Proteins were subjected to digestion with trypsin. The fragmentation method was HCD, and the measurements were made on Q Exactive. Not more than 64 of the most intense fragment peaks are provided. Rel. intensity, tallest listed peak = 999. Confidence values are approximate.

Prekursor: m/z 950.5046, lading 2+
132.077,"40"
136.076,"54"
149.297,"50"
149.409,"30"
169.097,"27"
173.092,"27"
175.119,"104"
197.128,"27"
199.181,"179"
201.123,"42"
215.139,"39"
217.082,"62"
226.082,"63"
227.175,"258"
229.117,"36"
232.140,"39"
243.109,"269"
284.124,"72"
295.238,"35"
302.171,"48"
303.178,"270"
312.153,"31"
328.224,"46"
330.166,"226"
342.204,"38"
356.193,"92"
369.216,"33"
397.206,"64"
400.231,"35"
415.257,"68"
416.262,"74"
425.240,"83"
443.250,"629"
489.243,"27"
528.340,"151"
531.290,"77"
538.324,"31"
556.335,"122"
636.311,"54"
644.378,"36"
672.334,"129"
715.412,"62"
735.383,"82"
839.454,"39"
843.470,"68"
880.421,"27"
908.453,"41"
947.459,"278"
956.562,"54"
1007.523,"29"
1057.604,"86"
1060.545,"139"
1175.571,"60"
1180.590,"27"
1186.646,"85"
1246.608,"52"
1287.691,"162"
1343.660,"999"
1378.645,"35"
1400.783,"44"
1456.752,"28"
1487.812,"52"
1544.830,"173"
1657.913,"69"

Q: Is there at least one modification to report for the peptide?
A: Modifications to report: none.

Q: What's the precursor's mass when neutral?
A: 1898.995 Da. Working: subtract the proton mass 1.00728 from the m/z, then multiply by 2.

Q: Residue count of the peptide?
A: The peptide is 18 residues long.

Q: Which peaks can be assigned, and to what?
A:
m/z 175.119: y1
m/z 226.082: b2-NH3
m/z 232.140: y2
m/z 243.109: b2
m/z 302.171: internal SLT
m/z 303.178: y3
m/z 342.204: internal IDL
m/z 356.193: b3
m/z 416.262: y4
m/z 531.290: y5
m/z 644.378: y6
m/z 715.412: y7
m/z 843.470: y8
m/z 956.562: y9
m/z 1057.604: y10
m/z 1186.646: y11
m/z 1287.691: y12
m/z 1400.783: y13
m/z 1487.812: y14
m/z 1544.830: y15
m/z 1657.913: y16

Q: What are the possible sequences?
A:
1) NQIGSLTETLQAIDLAGR [good, 90%]